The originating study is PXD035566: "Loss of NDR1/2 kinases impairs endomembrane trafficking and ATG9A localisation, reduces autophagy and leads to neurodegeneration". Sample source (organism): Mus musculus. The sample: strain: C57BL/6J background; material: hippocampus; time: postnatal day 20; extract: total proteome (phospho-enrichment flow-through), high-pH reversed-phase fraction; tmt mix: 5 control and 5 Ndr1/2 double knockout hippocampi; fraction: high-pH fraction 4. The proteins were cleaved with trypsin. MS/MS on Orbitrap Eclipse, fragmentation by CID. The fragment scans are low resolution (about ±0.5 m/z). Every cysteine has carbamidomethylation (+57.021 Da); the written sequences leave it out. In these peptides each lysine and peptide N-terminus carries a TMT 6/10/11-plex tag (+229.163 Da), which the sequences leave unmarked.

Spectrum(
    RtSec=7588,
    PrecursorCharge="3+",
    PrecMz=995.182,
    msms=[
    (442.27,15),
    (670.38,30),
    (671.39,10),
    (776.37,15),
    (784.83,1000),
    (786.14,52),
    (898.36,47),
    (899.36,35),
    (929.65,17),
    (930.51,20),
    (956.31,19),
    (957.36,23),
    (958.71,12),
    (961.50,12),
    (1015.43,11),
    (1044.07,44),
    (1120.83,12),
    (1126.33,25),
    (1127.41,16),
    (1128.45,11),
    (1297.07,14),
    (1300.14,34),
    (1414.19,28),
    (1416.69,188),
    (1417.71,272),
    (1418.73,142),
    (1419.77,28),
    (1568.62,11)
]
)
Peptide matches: {"YYLNDLDRVADPSYLPTQQDVLR": "60%"}
Precursor neutral mass: 2982.524 Da
What each peak is:
y12	1416.69
b5	898.36
b7	1126.33
b11++	784.83
b7 13C	1127.41